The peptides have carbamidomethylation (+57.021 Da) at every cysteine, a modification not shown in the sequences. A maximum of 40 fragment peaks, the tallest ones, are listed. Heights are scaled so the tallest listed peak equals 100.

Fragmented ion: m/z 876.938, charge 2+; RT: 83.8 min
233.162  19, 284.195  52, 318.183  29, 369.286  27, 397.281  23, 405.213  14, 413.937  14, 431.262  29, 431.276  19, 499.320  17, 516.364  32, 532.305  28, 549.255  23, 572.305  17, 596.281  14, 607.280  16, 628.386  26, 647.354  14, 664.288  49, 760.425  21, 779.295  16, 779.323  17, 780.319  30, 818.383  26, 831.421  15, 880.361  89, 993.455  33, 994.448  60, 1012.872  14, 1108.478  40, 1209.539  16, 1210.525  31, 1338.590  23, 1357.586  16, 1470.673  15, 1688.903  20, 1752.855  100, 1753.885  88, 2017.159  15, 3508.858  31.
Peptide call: IGIIFTDLTDDGSNSGK
Est. probability: 0.99
Other candidates: none in contention
Modifications: none | Molecular formula: C75H121N19O29 | Calculated monoisotopic mass: 1751.8578 Da | Share of listed intensity explained: 36% | Source protein: Nuclear protein localization protein 4 (npl4, Q9P780) | Protein's organism: Schizosaccharomyces pombe
Annotation:
mz,ion
405.213,y4
549.255,y6 +GS
664.288,y7 +D
779.323,y8 +D
880.361,y9 +T
993.455,y10 +L
1108.478,y11 +D
1209.539,y12 +T
284.195,b3 +IGI
397.281,b4 +I
760.425,b7 +FTD
1338.590,y13-H2O
369.286,a4

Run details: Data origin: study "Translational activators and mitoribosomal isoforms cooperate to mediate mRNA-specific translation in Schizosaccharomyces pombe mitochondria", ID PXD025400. Derived from Schizosaccharomyces pombe 927. Experimental condition: material: mitochondria; extract: anti-cMyc immunoprecipitate. The proteins were cleaved with trypsin. Tandem mass spectra were obtained on timsTOF Pro.